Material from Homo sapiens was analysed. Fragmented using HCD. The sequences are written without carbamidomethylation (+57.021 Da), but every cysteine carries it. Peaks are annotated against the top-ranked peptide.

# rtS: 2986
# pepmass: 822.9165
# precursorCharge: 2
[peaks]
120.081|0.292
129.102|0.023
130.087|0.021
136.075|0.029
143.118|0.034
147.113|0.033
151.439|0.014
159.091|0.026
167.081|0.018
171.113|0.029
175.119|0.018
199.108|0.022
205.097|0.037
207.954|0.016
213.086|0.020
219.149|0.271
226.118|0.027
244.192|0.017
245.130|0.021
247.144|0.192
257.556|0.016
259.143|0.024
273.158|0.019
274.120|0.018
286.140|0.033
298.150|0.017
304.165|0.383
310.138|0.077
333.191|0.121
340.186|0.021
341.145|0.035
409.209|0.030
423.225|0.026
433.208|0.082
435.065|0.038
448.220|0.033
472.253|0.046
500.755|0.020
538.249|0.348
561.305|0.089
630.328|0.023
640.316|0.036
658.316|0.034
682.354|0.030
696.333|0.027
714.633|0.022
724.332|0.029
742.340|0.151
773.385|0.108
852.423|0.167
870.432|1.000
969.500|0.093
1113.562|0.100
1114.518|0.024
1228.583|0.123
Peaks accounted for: {"y(1) +K": 147.113, "y(2) +W": 333.191, "y(3) +D": 448.220, "y(4) +L": 561.305, "y(6) +PD": 773.385, "y(7) +P": 870.432, "y(10) +GSV": 1113.562, "y(11) +D": 1228.583, "b(2) +VF": 247.144, "b(3) +G": 304.165, "b(10)": 969.500, "y(1)-18": 129.102, "y(1)-17": 130.087, "y(7)-18": 852.423, "b(7)-18": 658.316, "a(2)": 219.149, "GL-28 internal": 143.118, "GL internal": 171.113, "FG internal": 205.097, "PD internal": 213.086, "GLD internal": 286.140, "PPD internal": 310.138, "VPPD internal": 409.209, "PPDL internal": 423.225, "FGLD internal": 433.208, "PPDLD internal": 538.249, "PPDLDW internal": 724.332, "imm(F)": 120.081, "imm(W)": 159.091}
Possible identities:
1) VFGLDGSVPPDLDWK (confidence 0.99)
Modified residues: none
Molecular formula: C77H113N17O23
Mass error: -0.7 ppm
Organism: Homo sapiens
Precursor neutral mass: 1643.818 Da